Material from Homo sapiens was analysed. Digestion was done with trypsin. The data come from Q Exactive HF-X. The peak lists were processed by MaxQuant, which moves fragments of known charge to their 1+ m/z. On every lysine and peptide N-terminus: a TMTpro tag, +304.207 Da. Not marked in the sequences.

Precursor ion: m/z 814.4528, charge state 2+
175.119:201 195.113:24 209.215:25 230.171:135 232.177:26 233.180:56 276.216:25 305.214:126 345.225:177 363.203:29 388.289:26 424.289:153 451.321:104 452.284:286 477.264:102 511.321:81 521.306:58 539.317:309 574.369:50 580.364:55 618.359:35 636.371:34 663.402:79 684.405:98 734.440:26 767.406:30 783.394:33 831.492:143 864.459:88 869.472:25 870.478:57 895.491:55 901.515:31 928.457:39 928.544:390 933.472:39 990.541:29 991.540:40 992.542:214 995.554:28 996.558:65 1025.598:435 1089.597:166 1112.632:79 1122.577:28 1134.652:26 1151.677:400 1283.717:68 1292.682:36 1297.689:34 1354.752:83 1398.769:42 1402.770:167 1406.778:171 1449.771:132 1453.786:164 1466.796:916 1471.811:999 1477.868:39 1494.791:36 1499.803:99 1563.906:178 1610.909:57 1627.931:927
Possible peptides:
1. FSPPPAM(ox)EK, 99%
Mods: oxidation on M7 | Molecular formula: C62[13C]14H120N12[15N]4O20S | Monoisotopic mass: 1626.8937 Da | Matched intensity: 32% | Protein: Pseudouridine-5'-phosphatase (PUDP, Q08623) | Protein positions: 162-170 | Species: Homo sapiens | Measured neutral mass: 1626.891 Da | Order not shown by the fragments: P5-A6
What each peak is:
- intact tag, 305.214
- a1, 424.289
- y1, 451.321
- b1, 452.284
- a2, 511.321
- b2-H2O, 521.306
- b2, 539.317
- y2, 580.364
- b3-H2O, 618.359
- b3, 636.371
- y3-CH4SO, 663.402
- y4-CH4SO, 734.440
- y5-CH4SO, 831.492
- y5, 895.491
- b6, 901.515
- y6-CH4SO, 928.544
- y6, 992.542
- y7-CH4SO, 1025.598
- y7, 1089.597
- y8-CH4SO, 1112.632